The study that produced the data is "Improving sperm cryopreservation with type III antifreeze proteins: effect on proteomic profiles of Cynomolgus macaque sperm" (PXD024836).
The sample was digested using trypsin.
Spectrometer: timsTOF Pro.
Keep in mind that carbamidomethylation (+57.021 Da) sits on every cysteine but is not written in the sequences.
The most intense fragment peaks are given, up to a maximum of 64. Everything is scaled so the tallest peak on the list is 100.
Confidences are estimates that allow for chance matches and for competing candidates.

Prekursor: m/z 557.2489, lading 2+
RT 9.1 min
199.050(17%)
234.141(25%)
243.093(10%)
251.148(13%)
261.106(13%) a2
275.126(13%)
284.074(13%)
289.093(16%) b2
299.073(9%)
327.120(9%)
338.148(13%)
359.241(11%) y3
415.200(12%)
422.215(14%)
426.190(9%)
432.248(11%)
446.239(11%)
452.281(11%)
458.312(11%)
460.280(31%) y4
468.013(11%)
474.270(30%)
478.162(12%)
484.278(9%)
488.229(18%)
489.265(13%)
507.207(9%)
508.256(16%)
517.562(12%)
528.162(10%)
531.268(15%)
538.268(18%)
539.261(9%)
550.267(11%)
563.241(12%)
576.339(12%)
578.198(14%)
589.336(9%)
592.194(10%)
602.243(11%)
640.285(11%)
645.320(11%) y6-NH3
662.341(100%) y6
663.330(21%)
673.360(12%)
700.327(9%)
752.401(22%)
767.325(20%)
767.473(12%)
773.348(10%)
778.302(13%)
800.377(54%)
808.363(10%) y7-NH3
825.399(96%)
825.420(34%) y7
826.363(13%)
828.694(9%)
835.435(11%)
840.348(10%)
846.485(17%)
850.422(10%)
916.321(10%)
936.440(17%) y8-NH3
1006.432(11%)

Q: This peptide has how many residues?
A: Its length is 9 residues.

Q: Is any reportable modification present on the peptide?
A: Nope.

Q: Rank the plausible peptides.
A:
#1 CQYSDTLAR (0.98)

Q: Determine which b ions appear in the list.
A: b2.